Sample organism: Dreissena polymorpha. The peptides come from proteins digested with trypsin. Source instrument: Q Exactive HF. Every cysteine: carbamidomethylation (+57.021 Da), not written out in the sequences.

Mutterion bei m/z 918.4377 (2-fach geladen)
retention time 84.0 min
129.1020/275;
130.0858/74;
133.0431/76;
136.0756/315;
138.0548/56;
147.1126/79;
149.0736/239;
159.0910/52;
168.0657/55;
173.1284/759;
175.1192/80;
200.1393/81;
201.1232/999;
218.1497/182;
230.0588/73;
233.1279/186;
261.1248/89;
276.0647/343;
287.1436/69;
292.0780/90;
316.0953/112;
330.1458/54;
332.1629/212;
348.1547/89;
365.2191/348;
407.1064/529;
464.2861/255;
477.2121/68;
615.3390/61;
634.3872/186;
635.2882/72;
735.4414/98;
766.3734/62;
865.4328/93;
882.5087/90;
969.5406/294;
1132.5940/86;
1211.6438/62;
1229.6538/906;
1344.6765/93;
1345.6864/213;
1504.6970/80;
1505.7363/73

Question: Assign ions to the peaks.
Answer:
147.1126 → y1
218.1497 → y2
365.2191 → y3
464.2861 → y4
634.3872 → y6
735.4414 → y7
882.5087 → y8
969.5406 → y9
1132.5940 → y10
1229.6538 → y11
615.3390 → y11^2
1344.6765 → y12
1504.6970 → y13
201.1232 → b2
332.1629 → b3
129.1020 → y1-18
130.0858 → y1-17
200.1393 → y2-18
1211.6438 → y11-18
173.1284 → a2
233.1279 → internal-PY-28
261.1248 → internal-PY
276.0647 → internal-CD
292.0780 → internal-MC
330.1458 → internal-PYS-18
348.1547 → internal-PYS
407.1064 → internal-MCD
133.0431 → immonium C(cam)
136.0756 → immonium Y

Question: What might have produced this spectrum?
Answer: SLMCDPYSFTGIVFAK, confident

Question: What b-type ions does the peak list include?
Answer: b2 and b3.

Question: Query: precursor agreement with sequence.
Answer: Taking 918.4390 as the calculated m/z, the error equals -1.4 ppm.

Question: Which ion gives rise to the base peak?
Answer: The signal at m/z 201.1232 is annotated b2: the first 2 residues (SL), charge 1+.